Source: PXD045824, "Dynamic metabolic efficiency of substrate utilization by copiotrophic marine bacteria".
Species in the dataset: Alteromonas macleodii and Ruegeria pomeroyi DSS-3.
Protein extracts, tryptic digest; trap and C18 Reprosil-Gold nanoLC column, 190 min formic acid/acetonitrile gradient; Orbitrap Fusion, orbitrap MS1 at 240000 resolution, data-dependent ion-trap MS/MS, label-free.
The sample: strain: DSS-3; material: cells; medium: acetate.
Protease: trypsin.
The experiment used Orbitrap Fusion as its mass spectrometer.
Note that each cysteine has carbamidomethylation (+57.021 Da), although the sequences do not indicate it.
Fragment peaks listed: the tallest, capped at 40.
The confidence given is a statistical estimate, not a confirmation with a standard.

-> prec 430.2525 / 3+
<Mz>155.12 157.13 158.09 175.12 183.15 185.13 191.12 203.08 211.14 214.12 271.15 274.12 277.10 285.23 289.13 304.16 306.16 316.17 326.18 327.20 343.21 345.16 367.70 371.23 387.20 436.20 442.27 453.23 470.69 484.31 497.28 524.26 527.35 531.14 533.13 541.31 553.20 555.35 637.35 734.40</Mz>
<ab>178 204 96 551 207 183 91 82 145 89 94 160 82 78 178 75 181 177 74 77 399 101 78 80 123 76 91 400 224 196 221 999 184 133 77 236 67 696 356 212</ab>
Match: KIEIAPLAFMR
Confidence: firm, 99%
Error: -1.3 ppm
Matched intensity: 63%
Backbone bonds with an ion: 8 of 10
Species: Ruegeria pomeroyi
Observed mass: 1287.736 Da
Interpreted peaks: 524.26 y_4, 555.35 b_5, 175.12 y_1, 453.23 y_3, 637.35 y_5, 734.40 y_6, 183.15 internal-PL-CO, 157.13 internal-IA-CO, 484.31 b_4, 527.35 a_5, 185.13 internal-IA, 306.16 y_2, 289.13 y_2-NH3, 211.14 internal-PL, 158.09 y_1-NH3, 371.23 b_3, 367.70 y_6++, 436.20 y_3-NH3